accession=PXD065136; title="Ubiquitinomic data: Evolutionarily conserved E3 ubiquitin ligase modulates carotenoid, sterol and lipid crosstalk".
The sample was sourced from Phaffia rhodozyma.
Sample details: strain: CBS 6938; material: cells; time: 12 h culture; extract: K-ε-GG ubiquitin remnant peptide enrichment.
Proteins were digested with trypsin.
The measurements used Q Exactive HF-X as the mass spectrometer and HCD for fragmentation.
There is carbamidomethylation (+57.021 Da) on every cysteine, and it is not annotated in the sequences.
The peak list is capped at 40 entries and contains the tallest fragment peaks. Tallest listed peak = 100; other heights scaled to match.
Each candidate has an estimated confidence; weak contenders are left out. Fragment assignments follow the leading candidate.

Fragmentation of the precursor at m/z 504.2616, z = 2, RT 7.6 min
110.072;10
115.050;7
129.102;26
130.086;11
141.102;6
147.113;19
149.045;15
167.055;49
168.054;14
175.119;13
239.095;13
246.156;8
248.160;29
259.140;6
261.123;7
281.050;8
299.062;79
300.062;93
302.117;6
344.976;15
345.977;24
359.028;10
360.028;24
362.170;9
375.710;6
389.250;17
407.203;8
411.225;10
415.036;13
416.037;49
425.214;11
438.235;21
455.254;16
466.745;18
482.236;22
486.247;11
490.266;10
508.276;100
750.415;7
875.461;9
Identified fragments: y1 +K = 147.113, y2 +T = 248.160, y3 +Y = 411.225, y4 +P = 508.276, y5 +K[GG] = 750.415, y5²⁺ = 375.710, y1-H2O = 129.102, y1-NH3 = 130.086, y4-H2O = 490.266, b4-H2O = 482.236, int PYT = 362.170
Proposed sequence: EGAK[GG]PYTK
How sure: almost certain
Calculated mass: 1006.5084 Da | Share of listed intensity explained: 30% | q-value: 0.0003 | Source protein: 40S ribosomal protein S6 (A0A0F7SYU1) | Location: 167-174 | Taxon: Phaffia rhodozyma | Neutral mass: 1006.509 Da